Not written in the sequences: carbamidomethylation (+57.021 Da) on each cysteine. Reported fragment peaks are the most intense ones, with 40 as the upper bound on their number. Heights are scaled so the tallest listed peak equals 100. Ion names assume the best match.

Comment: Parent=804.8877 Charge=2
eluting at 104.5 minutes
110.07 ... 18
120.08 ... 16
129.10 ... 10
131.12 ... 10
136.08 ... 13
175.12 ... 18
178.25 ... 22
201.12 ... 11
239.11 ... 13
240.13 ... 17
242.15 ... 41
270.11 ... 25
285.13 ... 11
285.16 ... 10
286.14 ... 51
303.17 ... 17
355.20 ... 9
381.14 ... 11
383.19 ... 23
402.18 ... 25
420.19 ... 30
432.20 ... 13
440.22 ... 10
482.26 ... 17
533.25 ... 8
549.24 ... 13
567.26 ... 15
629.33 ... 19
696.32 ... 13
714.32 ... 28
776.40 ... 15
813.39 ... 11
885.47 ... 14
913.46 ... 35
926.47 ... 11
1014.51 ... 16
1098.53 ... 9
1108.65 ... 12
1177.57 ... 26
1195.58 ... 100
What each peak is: H immonium = 110.07; F immonium = 120.08; Y immonium = 136.08; int. HT = 239.11; int. LQ = 242.15; int. PGD = 270.11; int. FH = 285.13; b3 = 286.14; int. PGDL = 383.19; y3-H2O = 402.18; y3 = 420.19; int. FFH = 432.20; int. PGDLV = 482.26; int. FFHT = 533.25; y4-H2O = 549.24; y4 = 567.26; int. PGDLVF = 629.33; y5-H2O = 696.32; y5 = 714.32; y6 = 813.39; y7 = 926.47; y9 = 1098.53; y10-H2O = 1177.57; y10 = 1195.58
Best candidate: GDLQPGDLVFFHTY
ID confidence: confident, 99%
Could also be: none found
Mods: none
Theoretical neutral mass: 1607.7620 Da
Precursor error: -0.7 ppm
Share of listed intensity explained: 70%
Bond coverage: 8 of 13
Specificity: one end was not made by the enzyme
Order taken from the database: G1-L3, G6-D7, H12-Y14

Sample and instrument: The sample was sourced from Moorella thermoacetica ATCC 39073. Proteins extracted with 1% SDS and 8 M urea, sonicated, trypsin digested, C18 spin column cleanup; EASY-nano-LC 1200 coupled to Orbitrap Fusion Lumos, DDA, label-free. Sample details: strain: ATCC 39073. The protease used was trypsin. Acquisition: HCD on Orbitrap Fusion Lumos.